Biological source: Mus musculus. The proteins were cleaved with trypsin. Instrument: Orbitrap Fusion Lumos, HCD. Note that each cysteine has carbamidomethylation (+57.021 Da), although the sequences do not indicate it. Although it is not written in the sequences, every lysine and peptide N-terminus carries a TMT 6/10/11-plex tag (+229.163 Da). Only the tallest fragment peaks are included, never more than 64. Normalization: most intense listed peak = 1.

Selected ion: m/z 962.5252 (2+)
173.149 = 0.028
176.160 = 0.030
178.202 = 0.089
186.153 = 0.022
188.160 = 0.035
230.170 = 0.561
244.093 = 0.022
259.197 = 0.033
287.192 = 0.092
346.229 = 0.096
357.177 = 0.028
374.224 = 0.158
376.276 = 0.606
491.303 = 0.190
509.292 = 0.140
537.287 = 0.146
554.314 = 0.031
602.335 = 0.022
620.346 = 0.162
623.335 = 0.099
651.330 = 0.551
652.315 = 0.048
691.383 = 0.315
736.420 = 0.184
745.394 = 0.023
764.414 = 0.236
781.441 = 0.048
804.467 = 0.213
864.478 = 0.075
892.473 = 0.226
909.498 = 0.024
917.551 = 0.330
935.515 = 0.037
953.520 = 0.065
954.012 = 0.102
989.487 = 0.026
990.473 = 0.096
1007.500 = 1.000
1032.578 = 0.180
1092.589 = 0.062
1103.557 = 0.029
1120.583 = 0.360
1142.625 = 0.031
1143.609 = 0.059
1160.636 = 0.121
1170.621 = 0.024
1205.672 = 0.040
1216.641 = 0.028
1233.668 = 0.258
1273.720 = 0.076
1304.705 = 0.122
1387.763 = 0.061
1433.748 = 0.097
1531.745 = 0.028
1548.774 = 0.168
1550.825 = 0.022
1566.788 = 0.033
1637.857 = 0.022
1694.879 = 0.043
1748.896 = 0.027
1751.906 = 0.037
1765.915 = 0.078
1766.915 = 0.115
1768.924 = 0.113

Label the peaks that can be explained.
y(1) +K 376.276
y(2) +D 491.303
y(3) +E 620.346
y(4) +A 691.383
y(5) +L 804.467
y(6) +L 917.551
y(7) +D 1032.578
y(8) +Q 1160.636
y(9) +L 1273.720
y(10) +N 1387.763
y(11) +Y 1550.825
y(12) +S 1637.857
b(1) +G 287.192
b(2) +S 374.224
b(3) +Y 537.287
b(4) +N 651.330
b(5) +L 764.414
b(6) +Q 892.473
b(7) +D 1007.500
b(8) +L 1120.583
b(9) +L 1233.668
b(10) +A 1304.705
b(11) +E 1433.748
b(12) +D 1548.774
y(3)-H2O 602.335
y(8)-H2O 1142.625
y(8)-NH3 1143.609
b(7)-H2O 989.487
b(7)-NH3 990.473
b(8)-NH3 1103.557
b(9)-NH3 1216.641
b(12)-NH3 1531.745
a(1) 259.197
a(2) 346.229
a(3) 509.292
a(4) 623.335
a(5) 736.420
a(6) 864.478
a(8) 1092.589
a(9) 1205.672
precursor-H2O 2+ 953.520
precursor-NH3 2+ 954.012
internal QD 244.093
internal LQD 357.177
whole tag 230.170

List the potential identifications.
- GSYNLQDLLAEDK (near certain)

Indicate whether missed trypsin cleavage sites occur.
Missed sites: 0.

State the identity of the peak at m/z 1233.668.
m/z 1233.668 is b(9): the first 9 residues (GSYNLQDLL), charge 1+.